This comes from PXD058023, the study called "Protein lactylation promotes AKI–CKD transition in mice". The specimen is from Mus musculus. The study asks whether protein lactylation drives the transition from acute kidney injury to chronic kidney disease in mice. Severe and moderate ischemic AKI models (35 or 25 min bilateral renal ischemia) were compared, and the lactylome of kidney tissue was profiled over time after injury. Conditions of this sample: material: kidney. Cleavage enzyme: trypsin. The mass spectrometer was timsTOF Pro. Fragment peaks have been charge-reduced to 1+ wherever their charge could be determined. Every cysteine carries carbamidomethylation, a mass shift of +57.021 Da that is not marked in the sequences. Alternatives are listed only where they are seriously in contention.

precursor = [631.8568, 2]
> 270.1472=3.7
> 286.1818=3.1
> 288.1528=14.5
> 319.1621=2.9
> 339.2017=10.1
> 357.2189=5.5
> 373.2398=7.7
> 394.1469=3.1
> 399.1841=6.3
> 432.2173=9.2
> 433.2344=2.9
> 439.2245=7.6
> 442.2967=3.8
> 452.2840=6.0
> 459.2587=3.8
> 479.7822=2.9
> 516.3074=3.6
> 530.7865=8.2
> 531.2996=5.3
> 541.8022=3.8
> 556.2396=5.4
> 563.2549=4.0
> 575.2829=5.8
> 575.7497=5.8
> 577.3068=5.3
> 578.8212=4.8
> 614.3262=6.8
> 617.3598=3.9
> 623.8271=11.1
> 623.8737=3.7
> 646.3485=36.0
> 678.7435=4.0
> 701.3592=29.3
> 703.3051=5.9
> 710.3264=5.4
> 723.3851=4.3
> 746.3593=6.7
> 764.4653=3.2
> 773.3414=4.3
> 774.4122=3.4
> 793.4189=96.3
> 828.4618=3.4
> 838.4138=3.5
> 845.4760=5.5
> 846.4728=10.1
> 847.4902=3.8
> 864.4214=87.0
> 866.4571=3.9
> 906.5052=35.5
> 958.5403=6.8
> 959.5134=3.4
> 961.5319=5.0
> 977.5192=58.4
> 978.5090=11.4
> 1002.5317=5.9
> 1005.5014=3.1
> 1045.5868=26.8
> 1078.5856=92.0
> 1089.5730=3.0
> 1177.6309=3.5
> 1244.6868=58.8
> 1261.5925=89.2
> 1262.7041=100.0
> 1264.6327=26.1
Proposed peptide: ALTALFK[hydroxyisobutyryl]EQR
Confidence in the match: 90%
Calculated monoisotopic mass: 1261.7030 Da
Precursor mass error: -3.2 ppm
Intensity explained: 40%
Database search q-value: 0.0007
Source protein: Ataxin-10 (Atxn10, P28658)
Organism: Mus musculus
Measured neutral mass: 1261.699 Da
Marked peaks:
286.1818	b3
339.2017	b4-H2O
357.2189	b4
432.2173	y3
452.2840	b5-H2O
530.7865	y8-H2O²⁺
617.3598	b6
646.3485	y4
793.4189	y5
906.5052	y6
959.5134	y7-H2O
1078.5856	y8
1262.7041	parent